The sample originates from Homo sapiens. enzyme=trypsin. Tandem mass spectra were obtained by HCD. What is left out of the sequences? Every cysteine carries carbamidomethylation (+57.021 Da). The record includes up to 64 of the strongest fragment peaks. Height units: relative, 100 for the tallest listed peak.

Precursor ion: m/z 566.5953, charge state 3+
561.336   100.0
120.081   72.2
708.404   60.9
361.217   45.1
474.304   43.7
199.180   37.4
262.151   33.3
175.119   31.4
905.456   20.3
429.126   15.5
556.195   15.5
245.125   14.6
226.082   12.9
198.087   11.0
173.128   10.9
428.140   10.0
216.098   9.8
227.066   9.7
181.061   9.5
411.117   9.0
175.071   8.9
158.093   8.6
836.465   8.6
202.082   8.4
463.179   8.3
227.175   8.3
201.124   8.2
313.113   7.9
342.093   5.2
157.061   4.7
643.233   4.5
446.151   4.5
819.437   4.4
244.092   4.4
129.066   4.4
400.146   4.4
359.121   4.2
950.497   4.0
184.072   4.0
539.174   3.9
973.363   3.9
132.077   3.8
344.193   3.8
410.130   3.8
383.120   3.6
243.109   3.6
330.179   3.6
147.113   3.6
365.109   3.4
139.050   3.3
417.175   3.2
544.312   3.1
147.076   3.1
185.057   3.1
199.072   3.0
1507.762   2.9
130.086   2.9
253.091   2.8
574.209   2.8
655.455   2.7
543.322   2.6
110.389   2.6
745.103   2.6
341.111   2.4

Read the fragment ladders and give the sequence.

Neutral precursor mass: 1696.764 Da, from m/z 566.5953 at charge 3+.

y-ion series, C-terminus onward, starting at 19.018 (water plus a proton):
y1 175.119: +156.101 = R
y2 262.151: +87.032 = S
y3 361.217: +99.066 = V
y4 474.304: +113.087 = L/I
y5 561.336: +87.032 = S
y6 708.404: +147.068 = F
y7 836.465: +128.061 = Q
y8 950.497: +114.032 = N
Remaining mass between the last y ion and MH+: 747.27 = a stretch of undetermined residues

The b-ion series, read from the N-terminus, with a start of 1.007 (one proton):
b2 244.092: +243.085 = a gap consistent with D + Q, or E + N, or G + W
b3 359.121: +115.029 = D
b4 446.151: +87.030 = S
b5 574.209: +128.058 = Q

Across the two ladders, b 574.209 to the complement of y 950.497: 174.07 = tentatively S + S

These singly charged ions give only part of the sequence: <gap 243.085>DSQ<gap 174.07>NQFSLVSR. Leu and Ile weigh the same, so both are written L.

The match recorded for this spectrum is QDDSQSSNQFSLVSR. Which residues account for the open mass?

QD weighs 243.086, for the gap of 243.085.
SS weighs 174.064, for the gap of 174.07.
Total: 1696.765 Da calculated, 1696.764 Da from the precursor.

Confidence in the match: 99%
Peak identities: 120.081 immonium F, 147.076 int SS-CO, 157.061 int SS-H2O, 158.093 y_1-NH3, 173.128 int SL-CO, 175.071 int SS, 175.119 y_1, 184.072 int SN-H2O, 201.124 int SL, 202.082 int SN, 216.098 a_2, 226.082 b_2-H2O, 227.066 b_2-NH3, 243.109 int NQ, 244.092 b_2, 245.125 y_2-NH3, 262.151 y_2, 341.111 b_3-H2O, 342.093 b_3-NH3, 344.193 y_3-NH3, 359.121 b_3, 361.217 y_3, 417.175 int QSSN, 428.140 b_4-H2O, 429.126 b_4-NH3, 446.151 b_4, 474.304 y_4, 543.322 y_5-H2O, 544.312 y_5-NH3, 556.195 b_5-H2O, 561.336 y_5, 574.209 b_5, 643.233 b_6-H2O, 708.404 y_6, 819.437 y_7-NH3, 836.465 y_7, 950.497 y_8